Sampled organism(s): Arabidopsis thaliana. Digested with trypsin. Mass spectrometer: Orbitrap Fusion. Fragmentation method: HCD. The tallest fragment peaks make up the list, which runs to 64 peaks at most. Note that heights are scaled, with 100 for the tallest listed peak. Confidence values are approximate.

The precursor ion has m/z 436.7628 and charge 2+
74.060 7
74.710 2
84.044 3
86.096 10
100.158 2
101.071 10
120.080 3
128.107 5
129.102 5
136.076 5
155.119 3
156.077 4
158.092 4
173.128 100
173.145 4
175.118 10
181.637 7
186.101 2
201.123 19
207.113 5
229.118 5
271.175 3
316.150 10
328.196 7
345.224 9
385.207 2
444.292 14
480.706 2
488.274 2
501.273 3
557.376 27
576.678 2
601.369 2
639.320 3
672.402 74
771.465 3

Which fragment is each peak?
175.118 (y1+), 345.224 (y3+), 444.292 (y4+), 557.376 (y5+), 672.402 (y6+), 771.465 (y7+), 201.123 (b2+), 316.150 (b3+), 158.092 (y1-NH3+), 271.175 (y2-NH3+), 328.196 (y3-NH3+), 74.060 (a1+), 173.128 (a2+), 229.118 (internal DL), 385.207 (internal DLVG), 86.096 (immonium L/I)

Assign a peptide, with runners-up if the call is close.
TVDLVGLR
Assignment confidence: very high, 99%